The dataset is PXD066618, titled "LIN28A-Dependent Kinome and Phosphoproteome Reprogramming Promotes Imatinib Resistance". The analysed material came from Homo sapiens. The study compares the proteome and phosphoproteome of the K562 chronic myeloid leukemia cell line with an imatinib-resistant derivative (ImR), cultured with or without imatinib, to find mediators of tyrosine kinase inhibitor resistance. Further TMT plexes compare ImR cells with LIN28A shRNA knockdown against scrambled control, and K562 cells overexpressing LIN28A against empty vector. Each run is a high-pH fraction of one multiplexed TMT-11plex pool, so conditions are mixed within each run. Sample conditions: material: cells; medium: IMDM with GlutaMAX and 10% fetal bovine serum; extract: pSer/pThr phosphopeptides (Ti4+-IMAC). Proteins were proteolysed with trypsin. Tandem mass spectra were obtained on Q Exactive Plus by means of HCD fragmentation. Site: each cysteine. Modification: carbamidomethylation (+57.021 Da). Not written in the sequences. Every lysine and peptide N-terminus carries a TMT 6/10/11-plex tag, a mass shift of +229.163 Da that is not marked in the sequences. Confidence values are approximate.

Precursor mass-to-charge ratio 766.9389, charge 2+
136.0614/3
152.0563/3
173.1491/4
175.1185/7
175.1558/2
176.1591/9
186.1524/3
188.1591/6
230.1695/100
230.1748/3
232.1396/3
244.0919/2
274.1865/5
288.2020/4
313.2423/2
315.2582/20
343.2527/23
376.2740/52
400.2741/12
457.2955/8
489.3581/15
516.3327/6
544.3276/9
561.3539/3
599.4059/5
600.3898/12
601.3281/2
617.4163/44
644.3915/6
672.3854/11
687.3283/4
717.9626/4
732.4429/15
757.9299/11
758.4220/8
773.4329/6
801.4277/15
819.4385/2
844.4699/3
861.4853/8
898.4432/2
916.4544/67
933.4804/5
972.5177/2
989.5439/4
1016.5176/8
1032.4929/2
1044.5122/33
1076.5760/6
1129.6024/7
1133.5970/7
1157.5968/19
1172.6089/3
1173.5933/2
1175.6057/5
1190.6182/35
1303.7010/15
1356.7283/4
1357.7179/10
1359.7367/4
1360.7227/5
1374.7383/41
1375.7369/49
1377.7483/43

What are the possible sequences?
LGGSQEDQIK [99%]

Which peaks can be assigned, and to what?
[(230.1695, "cleaved tag"), (916.4544, "b7"), (376.2740, "y1"), (617.4163, "y3"), (1190.6182, "y9"), (1044.5122, "b8"), (343.2527, "b1"), (315.2582, "a1"), (1157.5968, "b9"), (801.4277, "b6"), (732.4429, "y4"), (489.3581, "y2"), (600.3898, "y3-NH3"), (400.2741, "b2"), (757.9299, "precursor-H2O++"), (672.3854, "b5"), (544.3276, "b4"), (861.4853, "y5"), (758.4220, "precursor-NH3++"), (1016.5176, "a8"), (457.2955, "b3"), (1133.5970, "y8"), (1129.6024, "a9"), (644.3915, "a5"), (773.4329, "a6"), (1076.5760, "y7"), (516.3327, "a4"), (599.4059, "y3-H2O"), (989.5439, "y6"), (1172.6089, "y9-H2O"), (898.4432, "b7-H2O"), (244.0919, "int DQ"), (1173.5933, "y9-NH3"), (972.5177, "y6-NH3")]

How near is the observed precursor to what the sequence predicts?
A theoretical m/z of 766.9379 puts the error at +1.4 ppm.

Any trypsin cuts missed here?
No missed sites.